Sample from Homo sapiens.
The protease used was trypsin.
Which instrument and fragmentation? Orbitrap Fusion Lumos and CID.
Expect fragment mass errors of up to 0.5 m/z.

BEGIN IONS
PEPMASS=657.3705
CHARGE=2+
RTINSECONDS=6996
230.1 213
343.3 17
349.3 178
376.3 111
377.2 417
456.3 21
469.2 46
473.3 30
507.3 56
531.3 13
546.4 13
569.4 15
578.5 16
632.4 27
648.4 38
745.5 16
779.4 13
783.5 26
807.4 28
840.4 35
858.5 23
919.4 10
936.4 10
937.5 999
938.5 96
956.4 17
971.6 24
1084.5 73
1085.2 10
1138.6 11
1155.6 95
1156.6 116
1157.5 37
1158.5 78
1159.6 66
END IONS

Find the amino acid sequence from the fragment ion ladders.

With m/z 657.3705 and charge 2+, the precursor has a neutral mass of 1312.726 Da.

With water plus a proton (19.018) as the starting point, the y ladder from the C-terminus reads:
y1 376.3: +357.3 = K(+229.16)
y2 507.3: +131.0 = M
y4 783.5: +276.2 = perhaps E + F, or E + M(+15.99), or L/I + Y (order unknown)
y5 840.4: +56.9 = G
y6 937.5: +97.1 = P
Delta (MH+ - last y): 376.2 = F with the terminal +229.16

b series, read from the N-terminus, beginning at a proton (1.007):
b1 377.2: +376.2 = F with the terminal +229.16
b3 531.3: +154.1 = perhaps G + P (order unknown)
b5 807.4: +276.1 = perhaps E + F, or E + M(+15.99), or L/I + Y (order unknown)
b6 938.5: +131.1 = M
The whole peptide (MH+ - H2O) lies 357.2 above the last b ion, matching K(+229.16)

Result: (+229.16)-FPG[276.1]MK(+229.16), incomplete where a mass is shown.

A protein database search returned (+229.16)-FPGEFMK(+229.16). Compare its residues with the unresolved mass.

276.1: EF, 276.111 by calculation
The peptide's calculated mass is 1312.726 Da.

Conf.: 0.99
Peaks accounted for: 349.3 = a1 | 376.3 = y1 | 377.2 = b1 | 456.3 = b2-18 | 469.2 = y6^2 | 507.3 = y2 | 531.3 = b3 | 632.4 = a4 | 648.4 = precursor-18^2 | 783.5 = y4 | 807.4 = b5 | 840.4 = y5 | 937.5 = y6 | 938.5 = b6